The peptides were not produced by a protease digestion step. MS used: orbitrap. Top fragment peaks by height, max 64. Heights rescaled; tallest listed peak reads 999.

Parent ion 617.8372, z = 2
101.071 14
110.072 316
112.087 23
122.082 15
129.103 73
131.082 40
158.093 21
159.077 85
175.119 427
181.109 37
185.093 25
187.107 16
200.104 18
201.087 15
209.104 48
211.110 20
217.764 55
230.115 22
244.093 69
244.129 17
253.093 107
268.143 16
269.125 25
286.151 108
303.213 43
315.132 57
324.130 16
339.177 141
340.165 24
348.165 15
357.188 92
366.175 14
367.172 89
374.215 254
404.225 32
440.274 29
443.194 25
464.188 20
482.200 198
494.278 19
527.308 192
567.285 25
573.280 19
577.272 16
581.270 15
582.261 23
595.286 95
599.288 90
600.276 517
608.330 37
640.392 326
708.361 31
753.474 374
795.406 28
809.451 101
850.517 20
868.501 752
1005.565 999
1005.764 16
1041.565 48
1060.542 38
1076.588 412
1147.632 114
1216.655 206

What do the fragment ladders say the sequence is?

The precursor has m/z 617.8372 and charge 2+, which gives a neutral mass of 1233.660 Da.

y ladder, starting at 19.018 for water plus a proton, read from the C-terminus:
y1 175.119: +156.101 = R
y2 303.213: +128.094 = K
y3 440.274: +137.061 = H
y4 527.308: +87.034 = S
y5 640.392: +113.084 = L/I
y6 753.474: +113.082 = L/I
y7 868.501: +115.027 = D
y8 1005.565: +137.064 = H
y9 1076.588: +71.023 = A
y10 1147.632: +71.044 = A
What remains between the final y ion and the whole peptide (MH+)? 87.04 = S

b series from the N-terminal end, starting value H+ (1.007):
b2 159.077: +158.070 = a gap that fits A + S, or G + T (order open)
b3 230.115: +71.038 = A
b4 367.172: +137.057 = H
b5 482.200: +115.028 = D
b6 595.286: +113.086 = L/I
b7 708.361: +113.075 = L/I
b8 795.406: +87.045 = S
b10 1060.542: +265.136 = a gap that fits H + K, or H + Q (order open)
The gap from the last b ion to the whole peptide (MH+, less water) is 156.11, which corresponds to R

The assignment is SAAHDILSHKR, and calculation gives its mass as 1233.658 Da. These steps cannot tell L from I.

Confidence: 99%
Annotated peaks: 110.072 -> H immonium; 112.087 -> R-NH3 immonium; 131.082 -> a2; 158.093 -> y1-NH3; 159.077 -> b2; 175.119 -> y1; 181.109 -> internal AH-CO; 209.104 -> internal AH; 230.115 -> b3; 253.093 -> internal HD; 303.213 -> y2; 324.130 -> internal AHD; 339.177 -> a4; 366.175 -> internal HDI; 367.172 -> b4; 440.274 -> y3; 464.188 -> b5-H2O; 482.200 -> b5; 494.278 -> y8-H2O^2+; 527.308 -> y4; 577.272 -> b6-H2O; 595.286 -> b6; 640.392 -> y5; 708.361 -> b7; 753.474 -> y6; 795.406 -> b8; 868.501 -> y7; 1005.565 -> y8; 1060.542 -> b10; 1076.588 -> y9; 1147.632 -> y10